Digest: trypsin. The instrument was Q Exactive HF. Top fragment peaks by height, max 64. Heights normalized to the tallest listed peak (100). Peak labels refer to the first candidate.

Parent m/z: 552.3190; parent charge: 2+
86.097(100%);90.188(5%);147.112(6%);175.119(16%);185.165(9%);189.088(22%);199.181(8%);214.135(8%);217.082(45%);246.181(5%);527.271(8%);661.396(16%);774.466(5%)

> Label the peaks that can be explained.
y1 +K at 147.11; y2 +V at 246.18; y8 at 774.47; b2 +SE at 217.08; a2 at 189.09; L/I immonium at 86.10

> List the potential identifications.
SEIIGTSGIVK
Match confidence: 99%

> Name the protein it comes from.
Dihydrolipoyl dehydrogenase (NS220_14695, A0A147EU41, Microbacterium testaceum), residues 379 to 389; the same sequence is also encoded elsewhere (other genes: 3).

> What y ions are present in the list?
y1, y2 and y8.

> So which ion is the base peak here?
m/z 86.097 is due to L/I immonium, that is, the immonium ion of leucine or isoleucine.